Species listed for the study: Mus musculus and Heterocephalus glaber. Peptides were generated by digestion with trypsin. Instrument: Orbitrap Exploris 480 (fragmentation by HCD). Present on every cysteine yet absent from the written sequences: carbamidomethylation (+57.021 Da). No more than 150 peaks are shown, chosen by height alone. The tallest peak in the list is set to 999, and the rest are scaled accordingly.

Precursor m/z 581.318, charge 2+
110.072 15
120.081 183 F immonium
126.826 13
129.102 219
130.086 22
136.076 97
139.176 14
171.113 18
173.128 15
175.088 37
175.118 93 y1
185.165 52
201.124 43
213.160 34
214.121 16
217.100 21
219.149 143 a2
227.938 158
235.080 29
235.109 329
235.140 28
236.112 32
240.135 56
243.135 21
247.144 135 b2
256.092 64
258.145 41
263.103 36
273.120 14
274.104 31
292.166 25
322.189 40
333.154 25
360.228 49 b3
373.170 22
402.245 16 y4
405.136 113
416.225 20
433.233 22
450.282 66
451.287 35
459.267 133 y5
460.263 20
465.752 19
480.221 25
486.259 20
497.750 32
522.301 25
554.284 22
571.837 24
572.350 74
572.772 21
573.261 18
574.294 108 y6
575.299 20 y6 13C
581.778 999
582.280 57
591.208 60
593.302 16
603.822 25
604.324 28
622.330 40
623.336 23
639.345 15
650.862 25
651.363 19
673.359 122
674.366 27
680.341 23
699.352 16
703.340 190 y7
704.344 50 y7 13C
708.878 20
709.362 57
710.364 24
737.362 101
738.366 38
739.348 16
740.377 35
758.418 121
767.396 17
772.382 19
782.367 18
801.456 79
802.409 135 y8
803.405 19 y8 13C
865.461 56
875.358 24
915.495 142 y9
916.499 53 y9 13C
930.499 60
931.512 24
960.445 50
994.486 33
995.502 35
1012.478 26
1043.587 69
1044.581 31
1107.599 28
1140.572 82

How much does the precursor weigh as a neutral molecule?
In daltons, 1160.621, from (m/z − 1.00728) × 2.

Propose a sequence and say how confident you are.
{"FVLVEN(+0.98)GGVAR": "99%"}